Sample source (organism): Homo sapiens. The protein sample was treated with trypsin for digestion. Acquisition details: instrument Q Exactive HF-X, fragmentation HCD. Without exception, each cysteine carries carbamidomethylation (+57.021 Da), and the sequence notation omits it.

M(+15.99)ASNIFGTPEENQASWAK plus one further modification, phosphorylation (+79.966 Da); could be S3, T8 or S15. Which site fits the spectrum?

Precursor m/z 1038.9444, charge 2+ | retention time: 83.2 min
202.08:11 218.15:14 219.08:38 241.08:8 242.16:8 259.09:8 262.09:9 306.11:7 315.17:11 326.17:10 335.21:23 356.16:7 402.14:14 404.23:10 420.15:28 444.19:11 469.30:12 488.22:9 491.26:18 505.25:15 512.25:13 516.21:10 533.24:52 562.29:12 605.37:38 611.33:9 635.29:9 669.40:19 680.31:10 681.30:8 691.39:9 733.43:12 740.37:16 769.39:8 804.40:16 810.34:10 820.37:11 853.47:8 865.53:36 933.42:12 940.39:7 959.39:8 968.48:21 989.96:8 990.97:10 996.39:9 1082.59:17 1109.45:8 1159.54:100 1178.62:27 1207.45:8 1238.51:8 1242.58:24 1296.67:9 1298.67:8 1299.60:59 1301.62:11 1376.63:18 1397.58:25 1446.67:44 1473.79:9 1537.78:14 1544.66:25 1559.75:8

The assignment to T8 agrees with b_4 at 420.15, b_5 at 533.24 and y_12 at 1397.58, while the assignment to S3 does not. y_4 at 491.26, y_7 at 804.40 and y_10 at 1159.54: consistent with T8, not with S15. The site is T8, and the peptide is written M(+15.99)ASNIFGT(+79.97)PEENQASWAK.

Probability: 0.99
Peak labels:
y_2: 218.15
y_3: 404.23
y_4: 491.26
y_7: 804.40
y_10: 1159.54
y_12: 1397.58
y_13: 1544.66
b_2: 219.08
b_3: 306.11
b_4: 420.15
b_5: 533.24
b_6: 680.31
y_11-H3PO4: 1242.58
y_12-H3PO4: 1299.60
y_13-H3PO4: 1446.67
y_14-H3PO4: 1559.75
b_4-CH4SO: 356.16
b_4-H2O: 402.14
b_8-H3PO4: 820.37
a_5: 505.25
parent-H3PO4^2+: 989.96
internal-SN: 202.08
internal-EE-H2O: 241.08
internal-EE: 259.09
internal-SNI: 315.17